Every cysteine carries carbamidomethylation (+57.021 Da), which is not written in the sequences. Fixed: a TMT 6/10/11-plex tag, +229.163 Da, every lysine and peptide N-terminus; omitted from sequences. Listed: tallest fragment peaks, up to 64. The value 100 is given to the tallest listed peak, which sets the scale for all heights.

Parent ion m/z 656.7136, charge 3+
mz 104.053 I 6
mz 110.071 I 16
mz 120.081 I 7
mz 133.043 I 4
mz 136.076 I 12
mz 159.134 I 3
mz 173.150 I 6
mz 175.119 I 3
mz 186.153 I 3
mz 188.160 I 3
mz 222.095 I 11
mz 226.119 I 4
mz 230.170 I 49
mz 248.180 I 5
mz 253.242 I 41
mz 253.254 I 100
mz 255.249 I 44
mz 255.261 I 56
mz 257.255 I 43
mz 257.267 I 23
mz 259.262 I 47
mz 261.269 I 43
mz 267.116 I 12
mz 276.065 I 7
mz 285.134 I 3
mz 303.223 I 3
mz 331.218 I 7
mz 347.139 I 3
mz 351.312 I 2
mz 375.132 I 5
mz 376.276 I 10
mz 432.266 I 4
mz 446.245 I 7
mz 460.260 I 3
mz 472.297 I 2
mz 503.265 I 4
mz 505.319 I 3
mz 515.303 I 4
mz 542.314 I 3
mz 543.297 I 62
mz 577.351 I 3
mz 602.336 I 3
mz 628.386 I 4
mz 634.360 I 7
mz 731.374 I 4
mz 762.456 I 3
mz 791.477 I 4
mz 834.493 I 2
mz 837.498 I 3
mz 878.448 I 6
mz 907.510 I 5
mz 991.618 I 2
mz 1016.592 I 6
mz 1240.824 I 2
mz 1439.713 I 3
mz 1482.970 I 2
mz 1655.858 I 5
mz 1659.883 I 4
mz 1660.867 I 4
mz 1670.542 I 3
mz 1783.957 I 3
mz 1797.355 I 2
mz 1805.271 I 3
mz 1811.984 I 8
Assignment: TDGVEFVKEEK
P(correct): 90%
Close rivals: none found
Mods: only the fixed ones
Molecular formula: C80[13C]12H149N16[15N]3O27
Precursor error: +0.3 ppm
Backbone bonds with an ion: 10 of 10
Residues the ladder does not order: none
Assigned peaks: 376.276: y1 +K, 505.319: y2 +E, 634.360: y3 +E, 991.618: y4 +K, 331.218: b1 +T, 446.245: b2 +D, 503.265: b3 +G, 602.336: b4 +V, 731.374: b5 +E, 878.448: b6 +F, 303.223: a1, 120.081: Imm-F, 230.170: intact tag

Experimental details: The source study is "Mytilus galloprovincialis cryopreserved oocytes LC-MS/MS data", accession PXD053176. Sampled organism(s): Mytilus galloprovincialis. Conditions of this sample: material: oocytes; multiplexed conditions: seawater control, DMSO 1.5 M, ethylene glycol 1.5 M, each cryoprotectant with flash freezing or monitored slow freezing; fraction: 4. Protease used: trypsin. Data acquired on LTQ Orbitrap Elite.